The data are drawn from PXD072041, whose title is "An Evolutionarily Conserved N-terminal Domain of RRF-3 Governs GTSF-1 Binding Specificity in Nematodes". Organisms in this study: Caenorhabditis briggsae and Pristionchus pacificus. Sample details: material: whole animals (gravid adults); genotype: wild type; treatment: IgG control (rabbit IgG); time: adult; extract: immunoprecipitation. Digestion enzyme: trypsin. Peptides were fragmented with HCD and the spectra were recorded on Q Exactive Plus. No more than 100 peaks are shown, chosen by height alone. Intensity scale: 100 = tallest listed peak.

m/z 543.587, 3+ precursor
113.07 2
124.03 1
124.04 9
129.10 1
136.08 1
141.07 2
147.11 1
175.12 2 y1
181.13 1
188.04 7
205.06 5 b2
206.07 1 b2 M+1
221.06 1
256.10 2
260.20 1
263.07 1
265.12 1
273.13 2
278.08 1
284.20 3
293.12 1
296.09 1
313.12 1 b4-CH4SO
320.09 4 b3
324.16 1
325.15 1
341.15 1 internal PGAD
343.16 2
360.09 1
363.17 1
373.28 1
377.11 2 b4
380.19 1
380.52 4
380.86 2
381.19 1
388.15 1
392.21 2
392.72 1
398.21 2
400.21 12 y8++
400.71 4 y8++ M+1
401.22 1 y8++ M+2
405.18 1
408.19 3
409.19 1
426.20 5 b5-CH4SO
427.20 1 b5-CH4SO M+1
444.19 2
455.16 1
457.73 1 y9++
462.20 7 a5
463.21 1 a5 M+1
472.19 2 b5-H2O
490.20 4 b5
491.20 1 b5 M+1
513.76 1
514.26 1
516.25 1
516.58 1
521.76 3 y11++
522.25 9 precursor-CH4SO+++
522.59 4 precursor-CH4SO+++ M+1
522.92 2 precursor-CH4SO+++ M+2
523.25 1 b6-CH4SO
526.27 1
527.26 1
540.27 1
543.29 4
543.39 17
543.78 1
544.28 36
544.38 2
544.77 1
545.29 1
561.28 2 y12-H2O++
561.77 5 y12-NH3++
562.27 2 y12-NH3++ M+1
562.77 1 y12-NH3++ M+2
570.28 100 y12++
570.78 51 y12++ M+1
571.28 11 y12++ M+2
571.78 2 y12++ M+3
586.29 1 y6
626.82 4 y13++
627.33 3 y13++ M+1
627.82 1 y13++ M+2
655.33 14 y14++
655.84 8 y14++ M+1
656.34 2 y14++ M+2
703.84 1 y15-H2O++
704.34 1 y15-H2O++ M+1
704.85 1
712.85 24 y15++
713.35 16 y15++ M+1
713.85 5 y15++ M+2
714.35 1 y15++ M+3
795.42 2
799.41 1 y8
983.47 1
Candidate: GM[+15.9949]DGLPGADGRP[+15.9949]GAP[+15.9949]GR
Certainty: 70%